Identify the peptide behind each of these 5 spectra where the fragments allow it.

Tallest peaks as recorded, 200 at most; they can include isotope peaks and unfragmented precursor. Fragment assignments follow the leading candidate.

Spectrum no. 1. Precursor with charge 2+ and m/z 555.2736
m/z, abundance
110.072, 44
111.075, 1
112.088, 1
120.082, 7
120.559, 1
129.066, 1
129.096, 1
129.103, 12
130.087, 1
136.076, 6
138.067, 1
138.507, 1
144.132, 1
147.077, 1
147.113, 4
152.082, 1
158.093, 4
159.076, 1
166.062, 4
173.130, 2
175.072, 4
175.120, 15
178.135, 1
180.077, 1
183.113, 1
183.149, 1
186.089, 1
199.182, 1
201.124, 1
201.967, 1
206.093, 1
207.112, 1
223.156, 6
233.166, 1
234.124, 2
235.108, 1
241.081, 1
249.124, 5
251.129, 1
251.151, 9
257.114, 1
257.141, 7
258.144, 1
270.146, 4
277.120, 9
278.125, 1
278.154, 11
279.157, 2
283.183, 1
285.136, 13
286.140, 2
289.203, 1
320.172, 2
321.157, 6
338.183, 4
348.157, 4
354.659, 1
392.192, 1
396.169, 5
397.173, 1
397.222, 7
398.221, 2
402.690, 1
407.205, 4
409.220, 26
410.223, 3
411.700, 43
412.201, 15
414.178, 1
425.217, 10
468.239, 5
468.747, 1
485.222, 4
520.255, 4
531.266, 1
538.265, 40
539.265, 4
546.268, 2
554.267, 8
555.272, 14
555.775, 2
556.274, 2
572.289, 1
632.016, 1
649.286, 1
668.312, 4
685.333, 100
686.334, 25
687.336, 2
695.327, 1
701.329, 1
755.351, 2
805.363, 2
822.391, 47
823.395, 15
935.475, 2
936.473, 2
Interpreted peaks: 110.072 imm. H, 111.075 imm. H iso1, 112.088 imm. R-NH3, 120.082 imm. F, 136.076 imm. Y, 147.077 a2, 158.093 y1-NH3, 173.130 SI-CO internal, 175.072 b2, 175.120 y1, 183.113 SI-H2O internal, 201.124 SI internal, 207.112 AY-CO internal, 223.156 IH-CO internal, 235.108 AY internal, 249.124 FE-CO internal, 251.151 IH internal, 257.141 HF-CO internal, 258.144 HF-CO internal iso1, 270.146 b3-H2O, 277.120 FE internal, 278.125 FE internal iso1, 285.136 HF internal, 286.140 HF internal iso1, 320.172 y2-H2O, 321.157 y2-NH3, 338.183 y2, 348.157 FEA internal, 392.192 y3-NH3, 396.169 HFE-H2O internal, 397.173 HFE-H2O internal iso1, 397.222 a4, 398.221 IHF internal, 402.690 y6-H2O²⁺, 407.205 b4-H2O, 409.220 y3, 410.223 y3 iso1, 411.700 y6²⁺, 412.201 y6²⁺ iso1, 414.178 HFE internal, 425.217 b4, 468.239 y7²⁺, 520.255 y4-H2O, 538.265 y4, 539.265 y4 iso1, 546.268 parent-H2O²⁺, 555.272 parent²⁺, 555.775 parent²⁺ iso1, 556.274 parent²⁺ iso2, 572.289 b5, 668.312 y5-NH3, 685.333 y5, 686.334 y5 iso1, 687.336 y5 iso2, 701.329 b6, 805.363 y6-NH3, 822.391 y6, 823.395 y6 iso1, 935.475 y7, 936.473 y7 iso1
Leading candidate: SSIHFEAYR
Conf.: confident
Species: Homo sapiens

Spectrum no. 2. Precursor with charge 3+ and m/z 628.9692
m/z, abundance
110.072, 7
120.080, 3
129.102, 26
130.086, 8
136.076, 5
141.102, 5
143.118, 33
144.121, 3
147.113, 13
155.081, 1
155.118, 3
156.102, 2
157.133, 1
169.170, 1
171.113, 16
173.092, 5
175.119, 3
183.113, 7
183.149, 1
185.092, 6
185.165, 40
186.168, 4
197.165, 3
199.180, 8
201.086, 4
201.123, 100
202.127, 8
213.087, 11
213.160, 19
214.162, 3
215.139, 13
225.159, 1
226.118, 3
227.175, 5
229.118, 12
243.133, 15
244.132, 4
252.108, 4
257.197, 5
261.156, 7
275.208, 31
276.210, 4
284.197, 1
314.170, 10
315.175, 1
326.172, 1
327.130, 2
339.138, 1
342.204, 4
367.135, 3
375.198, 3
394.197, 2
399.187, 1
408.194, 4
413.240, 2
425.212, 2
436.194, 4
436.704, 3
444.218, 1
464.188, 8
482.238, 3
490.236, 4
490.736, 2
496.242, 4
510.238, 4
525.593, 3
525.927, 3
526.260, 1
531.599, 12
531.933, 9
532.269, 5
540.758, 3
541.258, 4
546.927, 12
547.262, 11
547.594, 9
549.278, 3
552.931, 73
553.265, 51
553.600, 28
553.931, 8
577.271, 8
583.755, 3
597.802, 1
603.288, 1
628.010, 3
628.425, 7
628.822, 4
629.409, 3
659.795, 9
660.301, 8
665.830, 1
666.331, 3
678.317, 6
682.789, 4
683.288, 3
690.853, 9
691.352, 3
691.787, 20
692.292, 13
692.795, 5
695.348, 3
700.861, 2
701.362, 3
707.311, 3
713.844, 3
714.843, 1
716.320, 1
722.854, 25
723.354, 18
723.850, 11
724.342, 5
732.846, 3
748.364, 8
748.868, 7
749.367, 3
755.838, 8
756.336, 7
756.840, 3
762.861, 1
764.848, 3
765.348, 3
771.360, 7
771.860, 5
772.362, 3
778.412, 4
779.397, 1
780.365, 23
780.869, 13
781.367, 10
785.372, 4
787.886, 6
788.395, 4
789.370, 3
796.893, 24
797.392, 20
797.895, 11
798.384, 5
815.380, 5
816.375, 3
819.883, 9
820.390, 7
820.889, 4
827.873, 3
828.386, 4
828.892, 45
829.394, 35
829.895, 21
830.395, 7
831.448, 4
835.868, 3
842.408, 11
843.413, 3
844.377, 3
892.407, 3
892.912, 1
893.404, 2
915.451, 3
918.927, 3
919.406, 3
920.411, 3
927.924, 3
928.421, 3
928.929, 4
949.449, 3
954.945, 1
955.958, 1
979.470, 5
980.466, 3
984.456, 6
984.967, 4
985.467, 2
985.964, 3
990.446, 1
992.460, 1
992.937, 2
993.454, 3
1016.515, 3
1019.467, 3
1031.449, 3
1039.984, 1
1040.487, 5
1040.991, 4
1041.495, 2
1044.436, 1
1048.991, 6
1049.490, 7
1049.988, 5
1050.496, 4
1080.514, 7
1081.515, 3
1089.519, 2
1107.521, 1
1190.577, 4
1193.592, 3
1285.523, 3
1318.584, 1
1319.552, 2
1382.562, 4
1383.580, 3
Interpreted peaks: 110.072 imm. H, 120.080 imm. F, 129.102 y1-H2O, 130.086 y1-NH3, 147.113 y1, 201.123 a2, 202.127 a2 iso1, 229.118 b2, 252.108 GGH internal, 257.197 y2-H2O, 275.208 y2, 276.210 y2 iso1, 326.172 b3, 327.130 PDGG internal, 367.135 DGGH internal, 464.188 PDGGH internal, 490.236 y8²⁺, 490.736 y8²⁺ iso1, 540.758 y9²⁺, 552.931 y15³⁺, 553.265 y15³⁺ iso1, 553.600 y15³⁺ iso2, 553.931 y15³⁺ iso3, 577.271 PDGGHL internal, 665.830 y11²⁺, 690.853 y13-CH4SO²⁺, 691.352 y13-CH4SO²⁺ iso1, 713.844 y13-H2O²⁺, 722.854 y13²⁺, 723.354 y13²⁺ iso1, 723.850 y13²⁺ iso2, 748.364 y14-CH4SO²⁺, 748.868 y14-CH4SO²⁺ iso1, 749.367 y14-CH4SO²⁺ iso2, 771.360 y14-H2O²⁺, 771.860 y14-H2O²⁺ iso1, 772.362 y14-H2O²⁺ iso2, 778.412 y7-CH4SO, 780.365 y14²⁺, 780.869 y14²⁺ iso1, 781.367 y14²⁺ iso2, 796.893 y15-CH4SO²⁺, 797.392 y15-CH4SO²⁺ iso1, 797.895 y15-CH4SO²⁺ iso2, 819.883 y15-H2O²⁺, 820.390 y15-H2O²⁺ iso1, 820.889 y15-H2O²⁺ iso2, 828.892 y15²⁺, 829.394 y15²⁺ iso1, 829.895 y15²⁺ iso2, 830.395 y15²⁺ iso3, 842.408 y7, 843.413 y7 iso1, 979.470 y8, 980.466 y8 iso1, 1016.515 y9-CH4SO, 1080.514 y9, 1081.515 y9 iso1, 1193.592 y10
Leading candidate: DLPDGGHLTHGFM(ox)TDKK
Conf.: confident
Species: Homo sapiens

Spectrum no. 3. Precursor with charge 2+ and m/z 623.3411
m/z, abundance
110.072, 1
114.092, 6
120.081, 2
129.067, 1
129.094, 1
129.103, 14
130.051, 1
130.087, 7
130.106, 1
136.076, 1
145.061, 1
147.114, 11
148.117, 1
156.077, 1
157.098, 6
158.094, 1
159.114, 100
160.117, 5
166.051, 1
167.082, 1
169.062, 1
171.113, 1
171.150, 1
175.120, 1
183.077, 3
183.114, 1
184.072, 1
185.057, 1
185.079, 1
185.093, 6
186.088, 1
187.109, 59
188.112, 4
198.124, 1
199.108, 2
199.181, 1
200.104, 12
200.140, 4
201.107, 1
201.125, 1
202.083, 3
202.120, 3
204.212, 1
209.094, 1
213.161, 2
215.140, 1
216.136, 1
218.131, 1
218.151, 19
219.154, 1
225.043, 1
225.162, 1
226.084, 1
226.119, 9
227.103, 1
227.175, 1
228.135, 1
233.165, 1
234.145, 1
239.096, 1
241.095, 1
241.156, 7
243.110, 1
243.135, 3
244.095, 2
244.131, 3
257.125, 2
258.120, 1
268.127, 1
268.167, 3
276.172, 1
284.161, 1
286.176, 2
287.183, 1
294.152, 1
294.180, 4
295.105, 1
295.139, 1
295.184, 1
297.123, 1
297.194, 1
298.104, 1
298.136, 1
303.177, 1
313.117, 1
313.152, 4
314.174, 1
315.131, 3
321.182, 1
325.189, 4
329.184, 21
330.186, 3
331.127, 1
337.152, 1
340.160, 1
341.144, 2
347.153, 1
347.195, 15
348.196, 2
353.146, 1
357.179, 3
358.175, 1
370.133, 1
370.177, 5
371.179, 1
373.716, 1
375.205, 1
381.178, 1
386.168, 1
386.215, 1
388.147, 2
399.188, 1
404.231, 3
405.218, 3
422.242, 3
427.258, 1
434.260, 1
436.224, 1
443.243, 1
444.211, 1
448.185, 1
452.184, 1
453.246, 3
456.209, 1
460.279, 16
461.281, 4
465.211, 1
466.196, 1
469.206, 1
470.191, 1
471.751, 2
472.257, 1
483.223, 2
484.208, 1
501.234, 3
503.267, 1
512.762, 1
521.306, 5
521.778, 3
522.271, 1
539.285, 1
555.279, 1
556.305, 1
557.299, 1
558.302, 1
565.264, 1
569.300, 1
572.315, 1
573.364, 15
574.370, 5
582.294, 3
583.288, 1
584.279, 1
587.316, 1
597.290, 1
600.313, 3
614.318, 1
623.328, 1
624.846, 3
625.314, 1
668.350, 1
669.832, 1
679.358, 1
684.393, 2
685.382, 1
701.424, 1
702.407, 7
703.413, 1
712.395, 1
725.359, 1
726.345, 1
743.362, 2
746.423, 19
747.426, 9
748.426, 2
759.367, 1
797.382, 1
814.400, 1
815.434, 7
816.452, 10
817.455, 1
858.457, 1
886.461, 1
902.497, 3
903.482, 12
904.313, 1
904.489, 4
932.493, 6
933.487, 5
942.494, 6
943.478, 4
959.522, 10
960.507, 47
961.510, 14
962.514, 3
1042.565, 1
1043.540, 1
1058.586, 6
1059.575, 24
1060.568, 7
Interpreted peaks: 129.103 y1-H2O, 130.087 y1-NH3, 130.106 y1-H2O iso1, 145.061 GS internal, 147.114 y1, 148.117 y1 iso1, 157.098 VG internal, 159.114 a2, 160.117 a2 iso1, 184.072 SN-H2O internal, 187.109 b2, 188.112 b2 iso1, 199.181 LI-CO internal, 200.140 y2-H2O, 201.125 y2-NH3, 202.083 SN internal, 215.140 Q(deam)L-CO internal, 218.151 y2, 219.154 y2 iso1, 226.119 VGS-H2O internal, 227.175 LI internal, 243.135 Q(deam)L internal, 244.095 NQ(deam) internal, 244.131 VGS internal, 268.167 b3-H2O, 286.176 b3, 313.117 SNQ(deam)-H2O internal, 314.174 IEA internal, 325.189 b4-H2O, 329.184 y3-H2O, 330.186 y3-H2O iso1, 331.127 SNQ(deam) internal, 347.195 y3, 348.196 y3 iso1, 357.179 NQ(deam)L internal, 358.175 VGSN internal, 388.147 GSNQ(deam) internal, 427.258 LIEA internal, 443.243 y8-H2O²⁺, 444.211 SNQ(deam)L internal, 460.279 y4, 461.281 y4 iso1, 471.751 y9-H2O²⁺, 472.257 y9-H2O²⁺ iso1, 521.778 y10-NH3²⁺, 573.364 y5, 574.370 y5 iso1, 684.393 y6-H2O, 685.382 y6-NH3, 702.407 y6, 703.413 y6 iso1, 816.452 y7, 817.455 y7 iso1, 886.461 y8-NH3, 903.482 y8, 904.489 y8 iso1, 942.494 y9-H2O, 943.478 y9-NH3, 960.507 y9, 961.510 y9 iso1, 962.514 y9 iso2, 1059.575 y10
Leading candidate: SVVGSNQ(deam)LIEAK
Conf.: tentative
Also possible: SVVGSN(deam)QLIEAK (tentative)
Species: Homo sapiens

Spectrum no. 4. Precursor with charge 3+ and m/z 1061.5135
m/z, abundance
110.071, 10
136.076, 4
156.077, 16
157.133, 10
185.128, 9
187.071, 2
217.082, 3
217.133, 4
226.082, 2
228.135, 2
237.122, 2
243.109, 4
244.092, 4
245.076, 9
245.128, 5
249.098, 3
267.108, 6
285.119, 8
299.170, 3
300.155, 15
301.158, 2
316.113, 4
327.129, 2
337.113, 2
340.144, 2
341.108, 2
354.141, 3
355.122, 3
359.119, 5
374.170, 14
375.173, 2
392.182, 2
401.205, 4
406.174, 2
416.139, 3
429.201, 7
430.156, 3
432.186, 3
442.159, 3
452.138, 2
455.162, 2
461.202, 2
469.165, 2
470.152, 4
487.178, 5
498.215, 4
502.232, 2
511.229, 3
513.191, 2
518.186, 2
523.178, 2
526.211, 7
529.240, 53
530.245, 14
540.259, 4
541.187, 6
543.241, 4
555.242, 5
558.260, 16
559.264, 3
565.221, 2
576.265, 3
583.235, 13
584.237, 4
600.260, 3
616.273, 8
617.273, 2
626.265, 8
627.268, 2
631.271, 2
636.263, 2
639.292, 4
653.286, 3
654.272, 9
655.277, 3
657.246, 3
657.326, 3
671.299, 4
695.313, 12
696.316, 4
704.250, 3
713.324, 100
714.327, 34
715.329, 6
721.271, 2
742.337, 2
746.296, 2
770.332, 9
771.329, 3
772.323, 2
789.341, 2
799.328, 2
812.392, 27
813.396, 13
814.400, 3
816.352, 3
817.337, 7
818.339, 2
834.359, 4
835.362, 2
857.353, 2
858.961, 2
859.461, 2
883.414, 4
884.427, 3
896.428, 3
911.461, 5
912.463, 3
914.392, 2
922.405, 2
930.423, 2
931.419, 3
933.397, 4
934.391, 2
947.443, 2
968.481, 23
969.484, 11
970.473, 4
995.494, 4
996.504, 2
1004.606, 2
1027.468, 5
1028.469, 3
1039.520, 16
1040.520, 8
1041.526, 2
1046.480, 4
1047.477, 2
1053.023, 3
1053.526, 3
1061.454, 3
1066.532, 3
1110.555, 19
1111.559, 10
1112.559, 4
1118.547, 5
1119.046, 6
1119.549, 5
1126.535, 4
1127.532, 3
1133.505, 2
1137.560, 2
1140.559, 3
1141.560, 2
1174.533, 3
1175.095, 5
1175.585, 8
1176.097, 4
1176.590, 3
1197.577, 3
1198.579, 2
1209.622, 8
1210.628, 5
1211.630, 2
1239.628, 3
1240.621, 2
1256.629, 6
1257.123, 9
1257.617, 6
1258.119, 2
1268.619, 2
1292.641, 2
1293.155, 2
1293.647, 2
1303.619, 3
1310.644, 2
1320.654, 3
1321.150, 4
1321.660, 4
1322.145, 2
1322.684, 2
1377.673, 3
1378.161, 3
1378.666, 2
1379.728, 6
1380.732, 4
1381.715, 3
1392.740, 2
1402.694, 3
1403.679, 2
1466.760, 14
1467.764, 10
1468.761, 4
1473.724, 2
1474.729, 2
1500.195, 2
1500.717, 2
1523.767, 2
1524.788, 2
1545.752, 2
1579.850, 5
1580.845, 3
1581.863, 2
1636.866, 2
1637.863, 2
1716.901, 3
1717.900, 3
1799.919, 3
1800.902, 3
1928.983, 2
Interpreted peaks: 110.071 imm. H, 136.076 imm. Y, 156.077 y1, 157.133 a2, 185.128 b2, 187.071 AD internal, 217.082 DE-CO internal, 217.133 PF-CO internal, 226.082 EN-H2O internal, 228.135 AGV internal, 243.109 NGA internal, 244.092 EN internal, 245.076 DE internal, 245.128 PF internal, 267.108 y2-H2O, 285.119 y2, 299.170 VAAG internal, 300.155 b3, 301.158 b3 iso1, 316.113 ADE internal, 340.144 MAH internal, 341.108 DEN-H2O internal, 359.119 DEN internal, 374.170 PFE internal, 375.173 PFE internal iso1, 401.205 a4, 406.174 NGAY internal, 416.139 DENG internal, 429.201 b4, 430.156 ADEN internal, 432.186 y3, 461.202 SPFE internal, 511.229 y4-H2O, 526.211 b5-NH3, 529.240 y4, 530.245 y4 iso1, 543.241 b5, 583.235 b6-NH3, 584.237 b6-NH3 iso1, 600.260 b6, 616.273 y5, 617.273 y5 iso1, 653.286 b7-H2O, 654.272 b7-NH3, 655.277 b7-NH3 iso1, 671.299 b7, 695.313 y6-H2O, 696.316 y6-H2O iso1, 713.324 y6, 714.327 y6 iso1, 715.329 y6 iso2, 812.392 y7, 813.396 y7 iso1, 814.400 y7 iso2, 816.352 b8-H2O, 817.337 b8-NH3, 818.339 b8-NH3 iso1, 834.359 b8, 835.362 b8 iso1, 858.961 y17²⁺, 859.461 y17²⁺ iso1, 911.461 y8, 912.463 y8 iso1, 922.405 b18-NH3²⁺, 930.423 b9-NH3, 947.443 b9, 968.481 y9, 969.484 y9 iso1, 1039.520 y10, 1040.520 y10 iso1, 1041.526 y10 iso2, 1053.023 y21²⁺, 1053.526 y21²⁺ iso1, 1110.555 y11, 1111.559 y11 iso1, 1112.559 y11 iso2, 1118.547 y22²⁺, 1119.046 y22²⁺ iso1, 1119.549 y22²⁺ iso2, 1175.095 y23²⁺, 1209.622 y12, 1210.628 y12 iso1, 1211.630 y12 iso2, 1256.629 y24²⁺, 1257.123 y24²⁺ iso1, 1257.617 y24²⁺ iso2, 1258.119 y24²⁺ iso3, 1320.654 y26²⁺, 1321.150 y26²⁺ iso1, 1321.660 y26²⁺ iso2, 1377.673 y27²⁺, 1379.728 y14, 1380.732 y14 iso1, 1466.760 y15, 1467.764 y15 iso1, 1468.761 y15 iso2, 1579.850 y16, 1580.845 y16 iso1, 1716.901 y17, 1717.900 y17 iso1
Leading candidate: IADENGAYLMADMAHISGLVAAGVVPSPFEH
Conf.: confident
Species: Homo sapiens

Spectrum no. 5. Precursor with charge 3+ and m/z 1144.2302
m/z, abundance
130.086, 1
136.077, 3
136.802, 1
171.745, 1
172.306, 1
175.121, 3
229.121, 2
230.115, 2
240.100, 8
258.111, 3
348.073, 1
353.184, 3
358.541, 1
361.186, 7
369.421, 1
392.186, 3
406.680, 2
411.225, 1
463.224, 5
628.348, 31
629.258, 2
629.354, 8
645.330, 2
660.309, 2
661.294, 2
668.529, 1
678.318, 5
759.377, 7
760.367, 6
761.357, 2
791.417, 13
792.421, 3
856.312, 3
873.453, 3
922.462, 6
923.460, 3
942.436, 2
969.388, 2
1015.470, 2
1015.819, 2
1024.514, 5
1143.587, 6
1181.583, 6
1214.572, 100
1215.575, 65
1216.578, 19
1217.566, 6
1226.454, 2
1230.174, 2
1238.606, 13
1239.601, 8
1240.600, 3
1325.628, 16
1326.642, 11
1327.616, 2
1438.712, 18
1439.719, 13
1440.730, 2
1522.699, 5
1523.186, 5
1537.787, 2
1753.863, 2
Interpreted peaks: 136.077 imm. Y, 175.121 y1, 229.121 y4-NH3²⁺, 361.186 y3, 392.186 DLY internal, 463.224 DLYA internal, 628.348 y6, 629.354 y6 iso1, 791.417 y7, 792.421 y7 iso1, 922.462 y8, 923.460 y8 iso1, 1181.583 y11, 1238.606 y12, 1239.601 y12 iso1, 1240.600 y12 iso2, 1325.628 y13, 1326.642 y13 iso1, 1438.712 y14, 1439.719 y14 iso1, 1440.730 y14 iso2, 1537.787 y15
Leading candidate: (carb)-MKC(cam)DIDIRKDLYANNVLSGGTTMYPGIADR
Conf.: fairly confident

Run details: Derived from Homo sapiens. These are HCD spectra.